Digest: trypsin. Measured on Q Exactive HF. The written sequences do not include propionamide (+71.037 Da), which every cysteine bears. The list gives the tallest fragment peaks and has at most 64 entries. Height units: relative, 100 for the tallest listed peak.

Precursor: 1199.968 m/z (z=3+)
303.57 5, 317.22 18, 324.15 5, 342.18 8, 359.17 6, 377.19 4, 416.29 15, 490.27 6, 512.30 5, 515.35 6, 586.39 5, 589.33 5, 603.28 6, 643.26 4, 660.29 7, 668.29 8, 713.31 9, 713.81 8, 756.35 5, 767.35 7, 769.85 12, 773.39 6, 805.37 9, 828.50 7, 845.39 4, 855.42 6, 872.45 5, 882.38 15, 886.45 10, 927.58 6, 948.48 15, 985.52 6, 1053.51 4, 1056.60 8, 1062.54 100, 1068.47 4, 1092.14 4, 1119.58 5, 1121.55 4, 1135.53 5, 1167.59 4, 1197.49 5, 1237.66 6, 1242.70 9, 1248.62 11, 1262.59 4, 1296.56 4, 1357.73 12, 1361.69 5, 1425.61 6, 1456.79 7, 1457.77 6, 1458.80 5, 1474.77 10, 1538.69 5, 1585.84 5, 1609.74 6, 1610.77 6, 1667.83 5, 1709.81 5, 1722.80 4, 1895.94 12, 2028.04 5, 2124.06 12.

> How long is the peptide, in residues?
Number of residues: 33.

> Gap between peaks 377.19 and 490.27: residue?
Subtraction gives 113.08, which matches the residue mass of leucine or isoleucine (L/I) (113.08).

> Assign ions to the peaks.
317.22 [y3] | 324.15 [internal PPE] | 359.17 [b4-H2O] | 377.19 [b4] | 416.29 [y4] | 490.27 [b5] | 515.35 [y5] | 586.39 [y6] | 589.33 [b6] | 603.28 [internal PYDNI] | 668.29 [internal PPESQE] | 828.50 [y8] | 927.58 [y9] | 1062.54 [y19^2] | 1135.53 [b11] | 1242.70 [y11] | 1248.62 [b12] | 1357.73 [y12] | 1361.69 [b13] | 1456.79 [y13] | 1457.77 [b14-NH3] | 1474.77 [b14] | 1585.84 [y14] | 2124.06 [y19]

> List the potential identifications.
FASAIVGPYDNIILPPESQEVDWEVELAVVIGK
ID confidence: high
Could also be: n/a

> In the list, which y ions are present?
y3, y4, y5, y6, y8, y9, y11, y12, y13, y14 and y19.